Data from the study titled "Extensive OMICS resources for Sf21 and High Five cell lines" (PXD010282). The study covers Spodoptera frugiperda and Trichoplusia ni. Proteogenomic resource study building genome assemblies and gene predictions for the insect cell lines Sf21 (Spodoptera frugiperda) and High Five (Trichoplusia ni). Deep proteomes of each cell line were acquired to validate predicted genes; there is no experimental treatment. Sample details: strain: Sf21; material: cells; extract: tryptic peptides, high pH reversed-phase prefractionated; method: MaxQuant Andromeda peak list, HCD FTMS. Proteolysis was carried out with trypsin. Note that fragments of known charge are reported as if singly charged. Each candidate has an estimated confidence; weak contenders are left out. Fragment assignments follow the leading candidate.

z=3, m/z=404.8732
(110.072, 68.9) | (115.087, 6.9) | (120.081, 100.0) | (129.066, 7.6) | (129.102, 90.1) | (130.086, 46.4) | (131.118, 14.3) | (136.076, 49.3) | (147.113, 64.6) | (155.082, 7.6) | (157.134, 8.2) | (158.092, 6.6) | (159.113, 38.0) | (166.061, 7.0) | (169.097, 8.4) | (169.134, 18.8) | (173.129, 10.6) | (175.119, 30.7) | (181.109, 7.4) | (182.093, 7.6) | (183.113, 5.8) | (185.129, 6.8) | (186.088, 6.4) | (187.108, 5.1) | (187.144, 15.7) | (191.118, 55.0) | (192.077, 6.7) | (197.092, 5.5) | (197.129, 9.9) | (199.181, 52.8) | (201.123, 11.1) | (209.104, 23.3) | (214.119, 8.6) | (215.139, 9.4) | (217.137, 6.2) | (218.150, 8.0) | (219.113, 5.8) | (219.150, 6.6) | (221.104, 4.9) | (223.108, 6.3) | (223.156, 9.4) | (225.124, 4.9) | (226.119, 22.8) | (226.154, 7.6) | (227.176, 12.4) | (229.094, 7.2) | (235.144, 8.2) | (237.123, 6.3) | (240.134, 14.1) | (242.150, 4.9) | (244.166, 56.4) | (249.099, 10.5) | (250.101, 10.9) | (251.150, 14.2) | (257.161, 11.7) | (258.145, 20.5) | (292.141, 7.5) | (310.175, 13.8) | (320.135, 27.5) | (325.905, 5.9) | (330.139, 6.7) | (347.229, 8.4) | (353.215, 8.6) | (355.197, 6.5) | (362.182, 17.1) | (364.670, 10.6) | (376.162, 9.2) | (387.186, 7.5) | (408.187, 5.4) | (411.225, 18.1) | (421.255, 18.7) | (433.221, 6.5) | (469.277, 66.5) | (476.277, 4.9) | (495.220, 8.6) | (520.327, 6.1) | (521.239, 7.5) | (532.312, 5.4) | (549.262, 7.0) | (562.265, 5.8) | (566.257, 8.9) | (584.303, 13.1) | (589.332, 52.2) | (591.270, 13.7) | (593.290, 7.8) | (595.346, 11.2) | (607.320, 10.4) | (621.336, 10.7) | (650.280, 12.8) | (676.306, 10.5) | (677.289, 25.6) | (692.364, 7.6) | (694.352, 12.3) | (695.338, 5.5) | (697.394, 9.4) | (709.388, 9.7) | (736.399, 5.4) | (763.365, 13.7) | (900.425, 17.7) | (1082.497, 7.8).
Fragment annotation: y1 (147.113) | y4 (521.239) | y5 (650.280) | y6 (763.365) | y7 (900.425) | b2 (242.150) | y1-H2O (129.102) | y1-NH3 (130.086) | y2-H2O (257.161) | y2-NH3 (258.145) | y9-NH3 (1082.497) | b2-NH3 (225.124) | b4-NH3 (433.221) | immonium H (110.072)
Sequences that fit:
#1 LQAHIEDMQK, 99%
Mods: none
Chemical formula: C51H85N15O17S
Precursor mass error: +0.8 ppm
Share of listed intensity explained: 23%
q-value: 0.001
Neutral mass: 1211.598 Da
Order not shown by the fragments: L1-Q2, D7-Q9